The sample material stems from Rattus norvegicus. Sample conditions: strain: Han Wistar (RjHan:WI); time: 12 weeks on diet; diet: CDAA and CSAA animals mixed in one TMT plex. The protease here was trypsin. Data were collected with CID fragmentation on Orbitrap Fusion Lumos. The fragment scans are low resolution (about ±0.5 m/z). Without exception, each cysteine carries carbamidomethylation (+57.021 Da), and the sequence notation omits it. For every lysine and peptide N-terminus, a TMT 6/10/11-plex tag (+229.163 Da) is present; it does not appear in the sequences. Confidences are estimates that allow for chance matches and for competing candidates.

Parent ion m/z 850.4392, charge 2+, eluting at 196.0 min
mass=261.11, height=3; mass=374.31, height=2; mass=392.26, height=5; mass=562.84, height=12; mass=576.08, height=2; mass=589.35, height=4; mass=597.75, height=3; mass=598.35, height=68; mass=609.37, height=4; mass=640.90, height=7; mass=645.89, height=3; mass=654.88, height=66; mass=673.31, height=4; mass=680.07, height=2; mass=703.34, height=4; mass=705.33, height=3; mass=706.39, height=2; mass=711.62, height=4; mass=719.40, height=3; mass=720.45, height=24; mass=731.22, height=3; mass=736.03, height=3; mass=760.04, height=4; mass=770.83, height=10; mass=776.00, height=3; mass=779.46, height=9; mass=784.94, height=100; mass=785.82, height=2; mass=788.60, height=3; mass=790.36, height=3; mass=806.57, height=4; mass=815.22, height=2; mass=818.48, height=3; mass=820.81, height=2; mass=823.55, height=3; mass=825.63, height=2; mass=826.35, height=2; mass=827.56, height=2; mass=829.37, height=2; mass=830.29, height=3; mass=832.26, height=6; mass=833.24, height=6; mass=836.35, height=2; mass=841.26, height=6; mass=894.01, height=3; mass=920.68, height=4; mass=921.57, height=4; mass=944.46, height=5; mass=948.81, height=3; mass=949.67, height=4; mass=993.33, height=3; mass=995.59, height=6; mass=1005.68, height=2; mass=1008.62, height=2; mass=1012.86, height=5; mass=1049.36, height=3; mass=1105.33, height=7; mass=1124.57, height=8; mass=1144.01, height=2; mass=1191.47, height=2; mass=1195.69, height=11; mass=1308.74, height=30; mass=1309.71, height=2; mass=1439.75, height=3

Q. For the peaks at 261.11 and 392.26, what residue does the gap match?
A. gap=131.15; residue=methionine (M); residue mass=131.04

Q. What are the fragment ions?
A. 261.11: y2 +EL; 392.26: y3 +M; 705.33: y6 +EAI; 609.37: b3 +HLE; 779.46: b5 +GL; 995.59: b7 +SE; 1124.57: b8 +E; 562.84: b8^2; 1195.69: b9 +A; 598.35: b9^2; 1308.74: b10 +I; 654.88: b10^2; 1439.75: b11 +M; 720.45: b11^2; 784.94: b12^2 +E; 374.31: y3-H2O; 1309.71: b10 13C

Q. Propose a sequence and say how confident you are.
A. HLEGLSEEAIMEL
Match confidence: 99%